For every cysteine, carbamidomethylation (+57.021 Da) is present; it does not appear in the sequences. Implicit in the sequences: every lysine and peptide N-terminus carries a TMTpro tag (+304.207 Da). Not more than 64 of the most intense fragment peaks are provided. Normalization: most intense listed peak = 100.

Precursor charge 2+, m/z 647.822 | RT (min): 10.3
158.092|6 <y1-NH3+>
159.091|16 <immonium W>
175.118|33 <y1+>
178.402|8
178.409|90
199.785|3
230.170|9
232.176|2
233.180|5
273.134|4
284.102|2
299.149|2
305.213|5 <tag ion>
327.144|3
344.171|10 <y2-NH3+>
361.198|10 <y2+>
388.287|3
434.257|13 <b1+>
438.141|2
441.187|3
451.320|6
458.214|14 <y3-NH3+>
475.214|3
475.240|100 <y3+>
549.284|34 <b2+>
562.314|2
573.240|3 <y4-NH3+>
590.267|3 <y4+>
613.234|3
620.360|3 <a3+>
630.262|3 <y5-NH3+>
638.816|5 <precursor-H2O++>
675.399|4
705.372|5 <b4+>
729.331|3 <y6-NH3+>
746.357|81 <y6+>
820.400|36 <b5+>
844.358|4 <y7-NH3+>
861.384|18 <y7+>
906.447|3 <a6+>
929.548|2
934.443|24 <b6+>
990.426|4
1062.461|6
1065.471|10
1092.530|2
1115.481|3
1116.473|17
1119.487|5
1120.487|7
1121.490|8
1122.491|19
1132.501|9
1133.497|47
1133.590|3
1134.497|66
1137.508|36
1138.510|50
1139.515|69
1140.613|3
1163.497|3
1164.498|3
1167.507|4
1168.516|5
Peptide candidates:
1. EDVGDNWR, 99%
Chemical formula: C49[13C]7H84N14[15N]2O19
Theoretical neutral mass: 1293.6274 Da
Bonds covered: 6 of 7
Order not fixed by the main ion series: V3-G4

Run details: Sampled organism(s): Homo sapiens. Digestion: trypsin. The instrument in this experiment was Orbitrap Fusion Lumos; ions were fragmented by HCD.